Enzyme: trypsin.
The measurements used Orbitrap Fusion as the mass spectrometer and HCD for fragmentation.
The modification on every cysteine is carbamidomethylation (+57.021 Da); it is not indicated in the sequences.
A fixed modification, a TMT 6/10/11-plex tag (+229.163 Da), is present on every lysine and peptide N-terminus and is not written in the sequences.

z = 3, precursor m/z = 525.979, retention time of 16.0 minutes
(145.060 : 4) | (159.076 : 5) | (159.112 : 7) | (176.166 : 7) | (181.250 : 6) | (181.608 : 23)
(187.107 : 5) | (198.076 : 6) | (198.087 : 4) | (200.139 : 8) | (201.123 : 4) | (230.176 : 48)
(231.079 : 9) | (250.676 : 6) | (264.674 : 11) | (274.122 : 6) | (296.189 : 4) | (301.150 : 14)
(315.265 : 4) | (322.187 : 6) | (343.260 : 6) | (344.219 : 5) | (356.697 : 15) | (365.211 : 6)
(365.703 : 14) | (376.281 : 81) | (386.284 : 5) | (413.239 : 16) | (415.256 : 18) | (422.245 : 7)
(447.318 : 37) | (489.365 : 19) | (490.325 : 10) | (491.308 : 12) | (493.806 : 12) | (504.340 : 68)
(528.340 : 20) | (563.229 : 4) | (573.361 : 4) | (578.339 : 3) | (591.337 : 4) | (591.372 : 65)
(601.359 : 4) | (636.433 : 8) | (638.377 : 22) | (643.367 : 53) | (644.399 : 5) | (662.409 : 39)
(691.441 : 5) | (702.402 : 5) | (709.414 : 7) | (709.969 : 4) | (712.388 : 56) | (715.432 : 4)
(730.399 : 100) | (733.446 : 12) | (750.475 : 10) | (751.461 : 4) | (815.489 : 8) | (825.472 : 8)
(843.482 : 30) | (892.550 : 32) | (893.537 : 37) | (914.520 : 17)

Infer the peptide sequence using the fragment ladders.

The precursor appears at m/z 525.979 with charge 3+; its neutral mass is 1574.915 Da.

y series, C-terminal residue first, counted from water plus a proton (19.018):
y1 376.281: +357.263 = K(+229.16)
y2 447.318: +71.037 = A
y3 504.340: +57.022 = G
y4 591.372: +87.032 = S
y5 662.409: +71.037 = A
y6 733.446: +71.037 = A
Gap between the last y ion and the whole peptide (MH+): 842.48 = an unresolved gap

b fragments, read from the N-terminus, starting with one proton (1.007):
b1 344.219: +343.212 = N with the terminal +229.16
b2 415.256: +71.037 = A
b3 528.340: +113.084 = L/I
b4 643.367: +115.027 = D
b5 730.399: +87.032 = S
b6 843.482: +113.083 = L/I
b7 914.520: +71.038 = A

The assignment is NAIDSLAASGAK, and calculation gives its mass as 1574.903 Da. Caveat: nothing in these steps tells L from I.

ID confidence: 99%
Annotated peaks: 145.060 is int(SG); 159.076 is int(AS); 201.123 is int(SL); 296.189 is y4^2; 344.219 is b1; 376.281 is y1; 415.256 is b2; 447.318 is y2; 504.340 is y3; 528.340 is b3; 573.361 is y4-H2O; 591.372 is y4; 643.367 is b4; 644.399 is y5-H2O; 662.409 is y5; 702.402 is a5; 712.388 is b5-H2O; 715.432 is y6-H2O; 730.399 is b5; 733.446 is y6; 815.489 is a6; 825.472 is b6-H2O; 843.482 is b6; 914.520 is b7